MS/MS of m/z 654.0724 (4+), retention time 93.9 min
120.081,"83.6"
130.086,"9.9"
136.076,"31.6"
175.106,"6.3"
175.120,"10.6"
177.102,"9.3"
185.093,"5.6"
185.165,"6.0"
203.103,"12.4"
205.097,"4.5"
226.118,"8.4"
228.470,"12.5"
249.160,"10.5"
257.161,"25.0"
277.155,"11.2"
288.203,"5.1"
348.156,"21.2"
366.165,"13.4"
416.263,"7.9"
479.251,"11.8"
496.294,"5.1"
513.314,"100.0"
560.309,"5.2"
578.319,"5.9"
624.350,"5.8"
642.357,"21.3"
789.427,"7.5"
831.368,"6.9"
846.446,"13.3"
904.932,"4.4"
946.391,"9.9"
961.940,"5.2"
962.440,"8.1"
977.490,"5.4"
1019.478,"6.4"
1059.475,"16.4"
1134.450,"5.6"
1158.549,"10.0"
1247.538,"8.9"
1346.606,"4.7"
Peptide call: TTYLVLDEADRMLDMGFEPQIR - 99%
Mods: none | Calculated mass: 2612.2615 Da | Matched intensity: 81% | Taxon: Homo sapiens | Observed mass: 2612.260 Da
Peak assignments: y4 at 513.314; immonium F at 120.081; immonium Y at 136.076; y4^2 at 257.161; y5 at 642.357; b3-18 at 348.156; b3 at 366.165; y7 at 846.446; b2 at 203.103; b4 at 479.251; int. YL at 277.155; y1 at 175.120; int. YL-28 at 249.160; int. GF-28 at 177.102; int. PQ at 226.118; y16^2 M+1 at 962.440; y3 at 416.263; y6 at 789.427; a2 at 175.106; b5 at 578.319; y5-18 at 624.350; b2-18 at 185.093; y8 at 977.490; y16^2 at 961.940; b5-18 at 560.309; y2 at 288.203; int. GF at 205.097

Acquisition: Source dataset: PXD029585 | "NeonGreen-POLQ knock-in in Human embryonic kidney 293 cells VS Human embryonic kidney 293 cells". The sample derives from Homo sapiens. Conditions of this sample: strain: HEK-293T; material: nuclear extract; extract: mNeonGreen-Trap immunoprecipitation. Proteins were subjected to digestion with trypsin. Instrument: Orbitrap Exploris 480; fragmentation: HCD.